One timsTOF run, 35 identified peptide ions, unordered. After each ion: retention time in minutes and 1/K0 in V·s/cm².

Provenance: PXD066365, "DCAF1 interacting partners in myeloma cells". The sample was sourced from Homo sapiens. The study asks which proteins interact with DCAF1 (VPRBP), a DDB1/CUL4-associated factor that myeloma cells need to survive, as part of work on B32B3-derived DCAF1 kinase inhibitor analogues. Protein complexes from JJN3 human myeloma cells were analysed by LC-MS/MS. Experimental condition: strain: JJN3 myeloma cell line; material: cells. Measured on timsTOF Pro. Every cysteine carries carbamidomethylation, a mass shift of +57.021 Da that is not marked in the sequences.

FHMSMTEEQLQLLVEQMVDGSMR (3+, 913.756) RT 112.9 min; 1/K0 = 0.997
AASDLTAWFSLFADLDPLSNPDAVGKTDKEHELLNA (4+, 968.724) RT 118.6 min; 1/K0 = 0.974
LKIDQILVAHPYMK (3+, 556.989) RT 77.9 min; 1/K0 = 0.871
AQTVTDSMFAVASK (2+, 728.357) RT 71.5 min; 1/K0 = 0.985
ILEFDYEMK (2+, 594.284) RT 82.1 min; 1/K0 = 0.927
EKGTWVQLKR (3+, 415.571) RT 36.8 min; 1/K0 = 0.733
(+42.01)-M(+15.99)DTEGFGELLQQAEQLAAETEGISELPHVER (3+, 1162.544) RT 118.8 min; 1/K0 = 1.326
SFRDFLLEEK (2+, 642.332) RT 76.6 min; 1/K0 = 0.938
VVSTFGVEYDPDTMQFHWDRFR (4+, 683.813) RT 98.5 min; 1/K0 = 0.897
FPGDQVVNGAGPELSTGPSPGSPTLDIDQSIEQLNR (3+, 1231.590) RT 103.3 min; 1/K0 = 1.122
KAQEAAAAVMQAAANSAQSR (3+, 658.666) RT 63.3 min; 1/K0 = 0.959
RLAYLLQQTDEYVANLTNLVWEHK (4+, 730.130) RT 113.0 min; 1/K0 = 0.918
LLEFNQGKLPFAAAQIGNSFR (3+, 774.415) RT 98.7 min; 1/K0 = 0.915
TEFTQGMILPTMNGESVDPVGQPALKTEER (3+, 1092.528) RT 94.5 min; 1/K0 = 1.094
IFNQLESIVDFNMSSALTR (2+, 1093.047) RT 110.5 min; 1/K0 = 1.238
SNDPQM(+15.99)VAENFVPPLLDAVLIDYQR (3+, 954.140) RT 117.4 min; 1/K0 = 1.157
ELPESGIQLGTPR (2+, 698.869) RT 68.9 min; 1/K0 = 0.955
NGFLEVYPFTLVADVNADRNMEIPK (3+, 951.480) RT 109.9 min; 1/K0 = 1.154
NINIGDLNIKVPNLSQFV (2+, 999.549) RT 111.7 min; 1/K0 = 1.173
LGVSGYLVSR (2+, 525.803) RT 66.3 min; 1/K0 = 0.858
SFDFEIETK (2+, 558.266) RT 74.9 min; 1/K0 = 0.890
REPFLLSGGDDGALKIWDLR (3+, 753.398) RT 98.7 min; 1/K0 = 0.911
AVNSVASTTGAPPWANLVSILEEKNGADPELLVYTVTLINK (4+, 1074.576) RT 118.7 min; 1/K0 = 1.176
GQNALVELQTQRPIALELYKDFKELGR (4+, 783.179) RT 102.5 min; 1/K0 = 0.993
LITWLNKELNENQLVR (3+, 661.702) RT 90.6 min; 1/K0 = 0.864
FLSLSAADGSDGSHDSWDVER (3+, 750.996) RT 82.1 min; 1/K0 = 0.900
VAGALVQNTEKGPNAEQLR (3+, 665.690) RT 52.5 min; 1/K0 = 0.871
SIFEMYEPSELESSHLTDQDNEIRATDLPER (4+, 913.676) RT 94.8 min; 1/K0 = 1.021
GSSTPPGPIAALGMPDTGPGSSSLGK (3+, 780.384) RT 89.5 min; 1/K0 = 0.906
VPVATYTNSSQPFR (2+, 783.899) RT 60.7 min; 1/K0 = 1.014
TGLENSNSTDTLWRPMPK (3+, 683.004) RT 69.0 min; 1/K0 = 0.888
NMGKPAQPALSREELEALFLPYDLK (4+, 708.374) RT 100.9 min; 1/K0 = 0.974
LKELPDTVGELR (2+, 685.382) RT 61.3 min; 1/K0 = 0.962
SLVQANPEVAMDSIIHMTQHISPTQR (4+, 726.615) RT 102.1 min; 1/K0 = 0.961
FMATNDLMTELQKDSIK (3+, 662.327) RT 91.4 min; 1/K0 = 0.905